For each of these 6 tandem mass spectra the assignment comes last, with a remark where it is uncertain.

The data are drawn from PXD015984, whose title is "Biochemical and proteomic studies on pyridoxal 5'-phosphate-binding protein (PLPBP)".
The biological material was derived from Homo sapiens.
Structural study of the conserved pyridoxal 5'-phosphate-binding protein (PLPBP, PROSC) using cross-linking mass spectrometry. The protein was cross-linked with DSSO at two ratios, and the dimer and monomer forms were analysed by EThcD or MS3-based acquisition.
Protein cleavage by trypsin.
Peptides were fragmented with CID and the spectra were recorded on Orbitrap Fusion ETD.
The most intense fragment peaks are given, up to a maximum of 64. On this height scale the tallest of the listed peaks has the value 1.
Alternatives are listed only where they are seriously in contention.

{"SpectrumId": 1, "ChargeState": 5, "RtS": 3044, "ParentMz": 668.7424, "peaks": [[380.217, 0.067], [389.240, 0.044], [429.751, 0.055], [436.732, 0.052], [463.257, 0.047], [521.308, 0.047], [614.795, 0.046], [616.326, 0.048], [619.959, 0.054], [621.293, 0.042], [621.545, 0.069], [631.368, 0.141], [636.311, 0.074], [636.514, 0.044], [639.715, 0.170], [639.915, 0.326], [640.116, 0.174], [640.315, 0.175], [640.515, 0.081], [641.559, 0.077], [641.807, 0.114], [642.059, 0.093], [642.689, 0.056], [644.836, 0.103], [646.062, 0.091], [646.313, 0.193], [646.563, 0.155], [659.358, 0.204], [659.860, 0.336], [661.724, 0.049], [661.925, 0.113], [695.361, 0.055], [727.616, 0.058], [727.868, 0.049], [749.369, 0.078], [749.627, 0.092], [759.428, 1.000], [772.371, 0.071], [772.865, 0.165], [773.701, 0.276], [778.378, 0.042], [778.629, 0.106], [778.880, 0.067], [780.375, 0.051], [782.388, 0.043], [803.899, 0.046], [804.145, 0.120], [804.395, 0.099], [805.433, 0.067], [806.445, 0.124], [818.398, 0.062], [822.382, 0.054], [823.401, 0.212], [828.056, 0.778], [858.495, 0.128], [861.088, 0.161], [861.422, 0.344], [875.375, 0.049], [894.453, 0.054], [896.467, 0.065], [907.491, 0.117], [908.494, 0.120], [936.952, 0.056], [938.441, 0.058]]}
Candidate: TKPADM[+15.9949]VIEAYGHGQRTFGENYVQELLEK, probability 0.90
Assigned peaks: 380.22 = y6++, 389.24 = y3, 429.75 = y7++, 436.73 = b8++, 631.37 = y5, 759.43 = y6, 773.70 = b21+++, 823.40 = y21+++, 828.06 = b22+++, 858.50 = y7

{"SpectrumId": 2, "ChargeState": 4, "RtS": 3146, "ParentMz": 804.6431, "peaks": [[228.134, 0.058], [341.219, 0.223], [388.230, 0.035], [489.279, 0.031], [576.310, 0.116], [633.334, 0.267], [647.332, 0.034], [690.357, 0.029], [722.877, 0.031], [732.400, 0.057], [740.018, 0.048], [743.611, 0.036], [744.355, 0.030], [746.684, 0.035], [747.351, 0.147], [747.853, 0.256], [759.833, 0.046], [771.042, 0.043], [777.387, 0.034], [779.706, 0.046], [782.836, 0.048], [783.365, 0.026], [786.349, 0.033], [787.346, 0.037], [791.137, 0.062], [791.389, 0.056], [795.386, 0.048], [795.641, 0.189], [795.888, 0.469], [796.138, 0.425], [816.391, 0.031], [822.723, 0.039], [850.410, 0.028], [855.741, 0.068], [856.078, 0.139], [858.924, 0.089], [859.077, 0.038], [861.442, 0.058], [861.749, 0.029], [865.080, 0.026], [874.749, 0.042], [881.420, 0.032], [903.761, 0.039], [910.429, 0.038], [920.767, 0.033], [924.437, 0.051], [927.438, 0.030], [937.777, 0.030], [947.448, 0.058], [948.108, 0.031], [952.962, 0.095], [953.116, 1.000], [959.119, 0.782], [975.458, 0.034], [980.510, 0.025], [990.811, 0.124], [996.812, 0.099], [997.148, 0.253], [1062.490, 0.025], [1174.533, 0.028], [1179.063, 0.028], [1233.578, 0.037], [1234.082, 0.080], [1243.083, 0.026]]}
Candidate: LNIPADQVELSMGMSADFQHAVEVGSTNVR, probability 0.90
Assigned peaks: 228.13 = b2, 341.22 = b3, 388.23 = y3, 489.28 = y4, 576.31 = y5, 633.33 = y6, 732.40 = y7, 850.41 = y16-NH3++, 858.92 = y16++, 861.44 = y8, 924.44 = y17++, 952.96 = y18++, 959.12 = y27+++, 980.51 = b9, 996.81 = y28+++, 997.15 = y28+++ isotope, 1174.53 = y22-NH3++, 1233.58 = b23-H2O++, 1234.08 = b23-NH3++

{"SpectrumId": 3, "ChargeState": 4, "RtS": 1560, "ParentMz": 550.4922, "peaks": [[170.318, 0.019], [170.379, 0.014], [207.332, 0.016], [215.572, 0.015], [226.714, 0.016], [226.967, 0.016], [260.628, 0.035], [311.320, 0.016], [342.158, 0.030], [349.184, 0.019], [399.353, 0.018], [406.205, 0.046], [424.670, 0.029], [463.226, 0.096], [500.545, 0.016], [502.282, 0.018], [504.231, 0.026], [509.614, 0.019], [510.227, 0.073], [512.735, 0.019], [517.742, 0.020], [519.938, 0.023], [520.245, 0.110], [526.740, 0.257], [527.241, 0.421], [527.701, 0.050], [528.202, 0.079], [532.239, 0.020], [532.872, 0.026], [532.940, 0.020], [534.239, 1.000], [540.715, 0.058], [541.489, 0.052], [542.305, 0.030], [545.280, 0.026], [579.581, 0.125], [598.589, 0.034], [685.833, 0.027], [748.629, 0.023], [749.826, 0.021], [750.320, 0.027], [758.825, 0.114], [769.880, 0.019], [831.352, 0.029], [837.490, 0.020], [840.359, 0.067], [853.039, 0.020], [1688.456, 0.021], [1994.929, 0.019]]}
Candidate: FSSSGGGGGGGRFSSSSGYGGGSSR, probability 0.60
Assigned peaks: 260.63 = y6++, 342.16 = y7++, 349.18 = y3, 406.21 = y4, 463.23 = y5, 520.25 = y6, 749.83 = b18-H2O++, 758.83 = b18++, 831.35 = b19-H2O++, 840.36 = b19++

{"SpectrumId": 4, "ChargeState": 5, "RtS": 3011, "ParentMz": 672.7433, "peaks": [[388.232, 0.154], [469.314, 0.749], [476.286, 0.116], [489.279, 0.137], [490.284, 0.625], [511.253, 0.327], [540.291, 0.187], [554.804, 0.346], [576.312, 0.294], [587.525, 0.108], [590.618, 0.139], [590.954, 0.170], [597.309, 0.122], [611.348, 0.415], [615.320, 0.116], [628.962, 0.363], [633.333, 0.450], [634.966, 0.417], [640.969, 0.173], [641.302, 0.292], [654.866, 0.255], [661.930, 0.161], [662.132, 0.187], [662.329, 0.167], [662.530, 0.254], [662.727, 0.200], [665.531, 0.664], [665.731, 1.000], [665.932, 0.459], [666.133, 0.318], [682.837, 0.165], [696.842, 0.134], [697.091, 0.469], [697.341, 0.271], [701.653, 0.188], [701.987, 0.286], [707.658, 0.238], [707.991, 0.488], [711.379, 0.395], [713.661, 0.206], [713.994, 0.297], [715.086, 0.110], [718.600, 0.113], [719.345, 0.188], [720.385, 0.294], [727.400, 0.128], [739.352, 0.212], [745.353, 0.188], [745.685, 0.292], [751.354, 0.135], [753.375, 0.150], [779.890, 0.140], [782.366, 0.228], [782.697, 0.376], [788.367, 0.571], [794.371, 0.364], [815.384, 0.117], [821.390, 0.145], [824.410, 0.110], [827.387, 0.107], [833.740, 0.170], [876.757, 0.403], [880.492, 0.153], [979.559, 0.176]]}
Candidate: KLNIPADQVELSMGM[+15.9949]SADFQHAVEVGSTNVR, probability 0.65; or KLNIPADQVELSM[+15.9949]GMSADFQHAVEVGSTNVR, probability 0.25
Assigned peaks, assuming the first: 388.23 = y3, 469.31 = b4, 489.28 = y4, 490.28 = b9++, 511.25 = int PADQV, 554.80 = b10++, 576.31 = y5, 611.35 = b11++, 615.32 = y6-H2O, 633.33 = y6, 640.97 = y18+++, 641.30 = y18+++ isotope, 654.87 = b12++, 711.38 = b13-H2O++, 713.66 = y20+++, 713.99 = y20+++ isotope, 720.39 = b13++, 751.35 = y21+++, 779.89 = y14++, 794.37 = y22+++, 827.39 = y23+++, 833.74 = b23+++, 876.76 = b24+++, 880.49 = b8, 979.56 = b9

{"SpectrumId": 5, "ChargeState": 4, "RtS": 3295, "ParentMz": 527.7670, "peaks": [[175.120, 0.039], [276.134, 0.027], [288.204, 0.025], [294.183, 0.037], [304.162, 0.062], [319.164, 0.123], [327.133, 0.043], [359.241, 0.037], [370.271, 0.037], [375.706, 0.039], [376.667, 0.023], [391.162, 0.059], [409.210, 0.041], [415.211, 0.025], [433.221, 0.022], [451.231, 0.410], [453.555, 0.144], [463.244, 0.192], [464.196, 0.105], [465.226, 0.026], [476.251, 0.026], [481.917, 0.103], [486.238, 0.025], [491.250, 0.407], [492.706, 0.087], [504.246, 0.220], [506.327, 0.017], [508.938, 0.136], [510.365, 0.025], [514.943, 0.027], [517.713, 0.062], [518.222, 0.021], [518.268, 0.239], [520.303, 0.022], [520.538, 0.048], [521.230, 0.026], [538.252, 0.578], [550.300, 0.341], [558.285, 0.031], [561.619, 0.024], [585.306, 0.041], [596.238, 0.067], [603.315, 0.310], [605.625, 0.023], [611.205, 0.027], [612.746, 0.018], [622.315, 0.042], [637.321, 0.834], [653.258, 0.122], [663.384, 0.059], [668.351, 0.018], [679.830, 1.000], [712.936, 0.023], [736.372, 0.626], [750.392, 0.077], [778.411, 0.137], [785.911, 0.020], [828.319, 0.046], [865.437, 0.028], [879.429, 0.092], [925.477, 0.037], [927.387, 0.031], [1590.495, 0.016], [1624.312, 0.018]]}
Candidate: GRLDSELRGMQDLVEDFK, probability 0.90
Assigned peaks: 294.18 = y2, 319.16 = y5++, 375.71 = y6++, 409.21 = y3, 415.21 = b11+++, 433.22 = y7++, 453.56 = b12+++, 491.25 = b13+++, 521.23 = y4-NH3, 538.25 = y4, 558.29 = b10++, 605.63 = b16+++, 622.32 = b11++, 637.32 = y5, 679.83 = b12++, 736.37 = b13++, 785.91 = b14++, 865.44 = y7

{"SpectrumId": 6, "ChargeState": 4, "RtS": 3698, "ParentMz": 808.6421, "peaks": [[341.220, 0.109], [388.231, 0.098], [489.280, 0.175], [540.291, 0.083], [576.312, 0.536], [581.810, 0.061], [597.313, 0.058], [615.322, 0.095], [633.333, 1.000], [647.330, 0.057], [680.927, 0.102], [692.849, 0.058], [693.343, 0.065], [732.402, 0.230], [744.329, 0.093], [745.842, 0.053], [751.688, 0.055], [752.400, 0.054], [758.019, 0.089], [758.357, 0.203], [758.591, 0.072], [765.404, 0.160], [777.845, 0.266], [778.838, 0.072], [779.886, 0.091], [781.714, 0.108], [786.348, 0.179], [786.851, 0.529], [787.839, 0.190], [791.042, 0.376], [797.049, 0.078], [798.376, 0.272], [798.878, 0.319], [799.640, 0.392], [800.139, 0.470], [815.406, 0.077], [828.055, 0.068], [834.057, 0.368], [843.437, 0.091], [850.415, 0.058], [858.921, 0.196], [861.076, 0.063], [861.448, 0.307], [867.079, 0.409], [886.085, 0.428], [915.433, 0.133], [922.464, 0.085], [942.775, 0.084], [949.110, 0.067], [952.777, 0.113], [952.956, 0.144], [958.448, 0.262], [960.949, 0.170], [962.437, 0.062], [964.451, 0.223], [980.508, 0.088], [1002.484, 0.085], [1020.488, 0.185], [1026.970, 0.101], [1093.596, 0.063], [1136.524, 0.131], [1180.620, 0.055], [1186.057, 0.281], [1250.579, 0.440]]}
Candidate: LNIPADQVELSM[+15.9949]GMSADFQHAVEVGSTNVR, probability 0.50; or LNIPADQVELSMGM[+15.9949]SADFQHAVEVGSTNVR, probability 0.45
Assigned peaks, assuming the first: 341.22 = b3, 388.23 = y3, 489.28 = y4, 576.31 = y5, 615.32 = y6-H2O, 633.33 = y6, 732.40 = y7, 752.40 = b7, 779.89 = y14++, 815.41 = y15++, 843.44 = y8-H2O, 850.42 = y16-NH3++, 858.92 = y16++, 861.45 = y8, 915.43 = y17-H2O++, 952.96 = y18++, 964.45 = y27+++, 980.51 = b9, 1093.60 = b10, 1136.52 = b21++, 1180.62 = b11, 1186.06 = b22++, 1250.58 = b23++